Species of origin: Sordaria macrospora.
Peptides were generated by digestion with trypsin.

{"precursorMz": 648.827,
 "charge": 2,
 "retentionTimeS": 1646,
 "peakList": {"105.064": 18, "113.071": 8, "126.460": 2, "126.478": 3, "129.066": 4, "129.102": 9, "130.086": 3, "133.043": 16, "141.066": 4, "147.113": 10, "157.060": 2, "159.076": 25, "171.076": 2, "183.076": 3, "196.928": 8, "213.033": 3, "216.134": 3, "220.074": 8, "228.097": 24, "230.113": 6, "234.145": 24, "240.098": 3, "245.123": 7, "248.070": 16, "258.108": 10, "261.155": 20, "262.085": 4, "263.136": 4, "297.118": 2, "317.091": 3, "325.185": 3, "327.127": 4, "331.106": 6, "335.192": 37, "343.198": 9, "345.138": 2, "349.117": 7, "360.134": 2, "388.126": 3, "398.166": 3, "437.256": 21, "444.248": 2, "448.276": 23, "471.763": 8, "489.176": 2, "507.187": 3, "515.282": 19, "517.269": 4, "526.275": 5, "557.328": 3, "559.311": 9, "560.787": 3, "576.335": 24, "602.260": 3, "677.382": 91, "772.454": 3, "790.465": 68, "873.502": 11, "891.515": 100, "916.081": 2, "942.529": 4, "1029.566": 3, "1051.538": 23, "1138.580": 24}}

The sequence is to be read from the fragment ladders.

The neutral mass of the precursor (m/z 648.827, 2+) is 1295.639 Da.

y series from the C-terminal end, starting value H2O + H+ (19.018):
y1 147.113: +128.095 = K
y2 234.145: +87.032 = S
y3 335.192: +101.047 = T
y4 448.276: +113.084 = L/I
y5 576.335: +128.059 = Q
y6 677.382: +101.047 = T
y7 790.465: +113.083 = L/I
y8 891.515: +101.050 = T
y9 1051.538: +160.023 = C(+57.02)
y10 1138.580: +87.042 = S
From the last y ion to the whole peptide (MH+): 158.07 = a gap that fits A + S, or G + T (order open)

b fragments, read from the N-terminus, starting with one proton (1.007):
b2 159.076: +158.069 = a gap that fits A + S, or G + T (order open)
b ion 507.187: +348.111 = an unread stretch

These steps get as far as {158.069}SC[Carbamidomethyl]TLTQLTSK, leaving the gaps open. Read L as L or I.

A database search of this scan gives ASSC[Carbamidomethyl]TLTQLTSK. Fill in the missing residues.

AS accounts for the 158.069 gap (calc. 158.069).
Its calculated mass is 1295.639 Da, and the precursor gives 1295.639.

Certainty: 99%
Interpreted peaks:
m/z 147.11: y1
m/z 234.15: y2
m/z 335.19: y3
m/z 448.28: y4
m/z 576.34: y5
m/z 677.38: y6
m/z 790.47: y7
m/z 891.52: y8
m/z 1051.54: y9
m/z 526.28: y9²⁺
m/z 1138.58: y10
m/z 159.08: b2
m/z 507.19: b5
m/z 129.10: y1-H2O
m/z 130.09: y1-NH3
m/z 216.13: y2-H2O
m/z 559.31: y5-NH3
m/z 772.45: y7-H2O
m/z 873.50: y8-H2O
m/z 437.26: y8-H2O²⁺
m/z 517.27: y9-H2O²⁺
m/z 560.79: y10-H2O²⁺
m/z 141.07: b2-H2O
m/z 228.10: b3-H2O
m/z 388.13: b4-H2O
m/z 489.18: b5-H2O
m/z 602.26: b6-H2O
m/z 220.07: SC[Carbamidomethyl]-CO internal
m/z 230.11: TQ internal
m/z 248.07: SC[Carbamidomethyl] internal
m/z 262.09: C[Carbamidomethyl]T internal
m/z 325.19: LTQ-H2O internal
m/z 331.11: SC[Carbamidomethyl]T-H2O internal
m/z 343.20: LTQ internal
m/z 349.12: SC[Carbamidomethyl]T internal
m/z 444.25: TLTQ internal
m/z 133.04: imm(C(cam))